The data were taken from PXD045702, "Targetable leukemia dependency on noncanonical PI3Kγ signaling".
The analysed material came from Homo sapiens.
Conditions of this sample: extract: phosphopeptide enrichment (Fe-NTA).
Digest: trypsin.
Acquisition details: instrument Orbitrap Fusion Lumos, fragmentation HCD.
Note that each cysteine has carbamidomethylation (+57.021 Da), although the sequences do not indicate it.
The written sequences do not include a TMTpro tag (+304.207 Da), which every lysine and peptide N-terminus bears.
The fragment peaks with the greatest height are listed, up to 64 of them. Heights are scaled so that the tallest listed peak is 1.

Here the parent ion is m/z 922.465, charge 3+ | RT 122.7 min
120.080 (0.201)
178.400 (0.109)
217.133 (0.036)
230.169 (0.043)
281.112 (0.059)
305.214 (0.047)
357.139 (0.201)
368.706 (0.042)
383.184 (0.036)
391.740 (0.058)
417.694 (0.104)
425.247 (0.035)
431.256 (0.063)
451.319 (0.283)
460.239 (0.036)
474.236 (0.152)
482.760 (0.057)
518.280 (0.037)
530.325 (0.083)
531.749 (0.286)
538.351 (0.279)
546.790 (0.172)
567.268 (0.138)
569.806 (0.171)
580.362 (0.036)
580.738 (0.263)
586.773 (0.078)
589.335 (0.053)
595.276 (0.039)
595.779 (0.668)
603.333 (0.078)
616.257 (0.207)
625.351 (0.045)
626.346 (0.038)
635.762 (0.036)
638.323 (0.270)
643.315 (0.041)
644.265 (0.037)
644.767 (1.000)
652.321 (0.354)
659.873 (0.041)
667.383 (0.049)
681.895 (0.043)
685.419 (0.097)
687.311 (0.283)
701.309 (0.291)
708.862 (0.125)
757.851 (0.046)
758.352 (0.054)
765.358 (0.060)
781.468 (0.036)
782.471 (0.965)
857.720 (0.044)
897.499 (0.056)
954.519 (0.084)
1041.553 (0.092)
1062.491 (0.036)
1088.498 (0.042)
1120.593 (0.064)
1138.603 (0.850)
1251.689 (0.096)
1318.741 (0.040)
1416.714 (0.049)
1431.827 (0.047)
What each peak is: y1 (451.319) | y2 (538.351) | y3 (685.419) | y4 (782.471) | y4 2+ (391.740) | y5 (897.499) | y6 (954.519) | y7 (1041.553) | y8 (1138.603) | y8 2+ (569.806) | y9 (1251.689) | y9 2+ (626.346) | b4 (765.358) | b4 2+ (383.184) | b7 2+ (580.738) | b8 2+ (616.257) | b9 2+ (644.767) | b10 2+ (701.309) | b11 2+ (757.851) | y8-H2O (1120.593) | b2-H3PO4 (431.256) | b3-H3PO4 (530.325) | b4-H3PO4 (667.383) | b5-H3PO4 2+ (417.694) | b6-H3PO4 2+ (474.236) | b7-H3PO4 (1062.491) | b7-H3PO4 2+ (531.749) | b8-H3PO4 2+ (567.268) | b9-H3PO4 2+ (595.779) | b9-H2O 2+ (635.762) | b10-H3PO4 2+ (652.321) | b11-H3PO4 (1416.714) | b11-H3PO4 2+ (708.862) | int. PSGD (357.139) | Imm-F (120.080) | cleaved tag (305.214) | b11 2+ M+1 (758.352)
Assignment: GS(+79.97)VHS(+79.97)LDAGLLLPSGDPFSK
Assignment confidence: 99%
Calculated mass: 2764.3735 Da
Matched intensity: 80%
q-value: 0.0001
From protein: Rab GTPase-binding effector protein 1 (RABEP1, Q15276)
Organism: Homo sapiens
Residues whose order the peaks leave open: G1-H4, S5-D7